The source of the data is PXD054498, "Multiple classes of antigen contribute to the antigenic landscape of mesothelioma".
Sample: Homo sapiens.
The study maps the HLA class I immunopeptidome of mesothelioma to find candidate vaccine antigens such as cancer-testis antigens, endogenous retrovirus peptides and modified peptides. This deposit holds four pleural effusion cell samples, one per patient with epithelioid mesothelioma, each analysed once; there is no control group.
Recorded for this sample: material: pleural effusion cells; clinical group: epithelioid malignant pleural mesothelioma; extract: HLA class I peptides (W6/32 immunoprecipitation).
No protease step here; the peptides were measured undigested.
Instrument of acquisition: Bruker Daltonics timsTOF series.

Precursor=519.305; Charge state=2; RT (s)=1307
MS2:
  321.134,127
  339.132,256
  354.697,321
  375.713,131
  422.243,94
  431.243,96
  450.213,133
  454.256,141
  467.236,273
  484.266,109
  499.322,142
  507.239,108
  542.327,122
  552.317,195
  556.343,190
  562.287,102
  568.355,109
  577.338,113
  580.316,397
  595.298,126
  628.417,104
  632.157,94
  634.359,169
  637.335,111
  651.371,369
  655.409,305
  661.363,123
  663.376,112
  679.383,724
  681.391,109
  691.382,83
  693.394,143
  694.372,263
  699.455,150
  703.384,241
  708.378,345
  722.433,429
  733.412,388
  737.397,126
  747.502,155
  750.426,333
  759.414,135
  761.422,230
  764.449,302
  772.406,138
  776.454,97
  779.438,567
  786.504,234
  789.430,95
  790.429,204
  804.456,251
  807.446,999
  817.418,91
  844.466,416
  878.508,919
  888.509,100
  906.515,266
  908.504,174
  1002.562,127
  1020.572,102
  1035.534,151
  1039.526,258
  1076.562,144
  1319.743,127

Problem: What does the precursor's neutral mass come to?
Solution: The neutral mass is 1036.595 Da, from (m/z − 1.00728) × 2.

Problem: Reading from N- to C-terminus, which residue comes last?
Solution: Leucine or isoleucine, symbol L/I.

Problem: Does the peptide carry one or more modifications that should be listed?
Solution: No, none to report.

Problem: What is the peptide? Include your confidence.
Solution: NHSKIVAGVL (99%)

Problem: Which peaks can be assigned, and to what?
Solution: b3-H2O = 321.134; b3 = 339.132; b7^2+ = 375.713; b4-NH3 = 450.213; b4 = 467.236; a5 = 552.317; b5-H2O = 562.287; b5 = 580.316; b6-H2O = 661.363; b6 = 679.383; y7 = 699.455; a7 = 722.433; b7-NH3 = 733.412; b7 = 750.426; a8 = 779.438; y8 = 786.504; b8-H2O = 789.430; b8-NH3 = 790.429; b8 = 807.446; a9 = 878.508; b9-H2O = 888.509; b9 = 906.515

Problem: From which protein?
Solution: Proteolipid protein 2 (PLP2, Q04941), residues 108 to 117.

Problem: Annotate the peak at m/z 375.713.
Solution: The peak at m/z 375.713 is b7^2+: the first 7 residues (NHSKIVA), charge 2+.

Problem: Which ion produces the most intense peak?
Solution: Identity of m/z 807.446: b8 - the first 8 residues (NHSKIVAG), charge 1+.